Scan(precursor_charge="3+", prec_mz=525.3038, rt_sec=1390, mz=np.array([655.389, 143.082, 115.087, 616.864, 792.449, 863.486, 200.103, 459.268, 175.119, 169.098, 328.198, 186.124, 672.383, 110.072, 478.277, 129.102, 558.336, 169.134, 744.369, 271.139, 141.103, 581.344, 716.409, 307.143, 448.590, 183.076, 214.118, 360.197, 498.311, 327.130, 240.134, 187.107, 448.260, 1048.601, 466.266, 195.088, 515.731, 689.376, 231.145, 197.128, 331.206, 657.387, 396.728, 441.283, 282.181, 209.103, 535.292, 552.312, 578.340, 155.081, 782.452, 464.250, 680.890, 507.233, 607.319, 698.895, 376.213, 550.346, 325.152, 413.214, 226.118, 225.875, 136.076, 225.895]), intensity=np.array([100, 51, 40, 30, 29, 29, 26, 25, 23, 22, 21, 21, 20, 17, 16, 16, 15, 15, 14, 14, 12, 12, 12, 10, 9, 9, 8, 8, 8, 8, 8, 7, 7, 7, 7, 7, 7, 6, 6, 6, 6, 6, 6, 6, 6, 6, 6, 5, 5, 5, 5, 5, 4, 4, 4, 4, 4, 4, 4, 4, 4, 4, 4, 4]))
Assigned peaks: 175.119 y(1) +R; 360.197 y(3) +NA; 459.268 y(4) +V; 558.336 y(5) +V; 655.389 y(6) +P; 328.198 y(6) 2+; 792.449 y(7) +H; 396.728 y(7) 2+; 863.486 y(8) +A; 1048.601 y(9) +K(cam); 581.344 y(10) 2+ +L; 616.864 y(11) 2+ +A; 680.890 y(12) 2+ +Q; 716.409 y(13) 2+ +A; 143.082 b(2) +AA; 214.118 b(3) +A; 413.214 b(5) +QA; 782.452 b(8) +LK(cam)A; 672.383 y(12)-NH3 2+; 325.152 b(4)-NH3; 115.087 a(2); 186.124 a(3); 169.134 internal PV-CO; 197.128 internal PV; 200.103 internal AQ; 209.103 internal AH; 271.139 internal AAQ; 441.283 internal ALK(cam)A; 110.072 imm(H)
Peptide matches:
- AAAQALK(cam)AHPVVNAR - 0.90
Mods: carbamidomethylation on K7
Precursor error: +3.0 ppm
Share of listed intensity explained: 68%
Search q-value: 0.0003
Protein match: Dihydrolipoamide acetyltransferase component of pyruvate dehydrogenase complex (sucB, A0ABY6I6W8)
Location: 435-449
Precursor neutral mass: 1572.890 Da
Residues whose order the peaks leave open: N13-A14

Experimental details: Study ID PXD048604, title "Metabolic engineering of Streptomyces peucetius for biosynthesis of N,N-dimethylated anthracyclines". Sample from Streptomyces peucetius subsp. caesius. Proteins were cut into peptides with trypsin. Mass spectrometer: Q Exactive HF. Fragmentation method: HCD.